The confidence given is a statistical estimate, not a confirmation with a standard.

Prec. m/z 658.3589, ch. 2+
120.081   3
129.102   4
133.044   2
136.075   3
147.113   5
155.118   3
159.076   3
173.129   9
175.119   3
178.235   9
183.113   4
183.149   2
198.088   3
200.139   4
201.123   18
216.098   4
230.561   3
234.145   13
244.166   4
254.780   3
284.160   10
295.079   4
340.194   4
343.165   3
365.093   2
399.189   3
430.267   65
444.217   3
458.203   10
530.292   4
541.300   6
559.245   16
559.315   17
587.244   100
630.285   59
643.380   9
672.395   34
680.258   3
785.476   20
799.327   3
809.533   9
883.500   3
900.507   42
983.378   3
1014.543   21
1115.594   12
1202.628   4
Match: LSTNN(deam)LIEPVSK (0.95)
PTMs: deamidation on N5
Calculated monoisotopic mass: 1314.7031 Da
Mass error: +0.1 ppm
Share of listed intensity explained: 51%
Backbone bonds with an ion: 10 of 11
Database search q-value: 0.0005
Annotated peaks:
ion	m/z
y1-18	129.102
y1	147.113
a2	173.129
b2-18	183.113
int(TN-18)	198.088
b2	201.123
int(TN)	216.098
y2	234.145
b3-18	284.160
b4-17	399.189
y4	430.267
y5-18	541.300
y5	559.315
y6	672.395
y7	785.476
y8	900.507
y9	1014.543
y10	1115.594
y11	1202.628

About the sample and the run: Species in the dataset: Spodoptera frugiperda and Trichoplusia ni. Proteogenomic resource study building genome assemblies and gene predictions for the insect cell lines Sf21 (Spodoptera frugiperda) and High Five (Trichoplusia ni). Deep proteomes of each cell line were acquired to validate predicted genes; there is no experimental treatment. Sample details: strain: High Five; material: cells; extract: tryptic peptides, high pH reversed-phase prefractionated; method: MaxQuant Andromeda peak list, HCD FTMS. Digestion enzyme: trypsin. Fragment m/z values are singly charged equivalents where a charge could be assigned, and as recorded otherwise.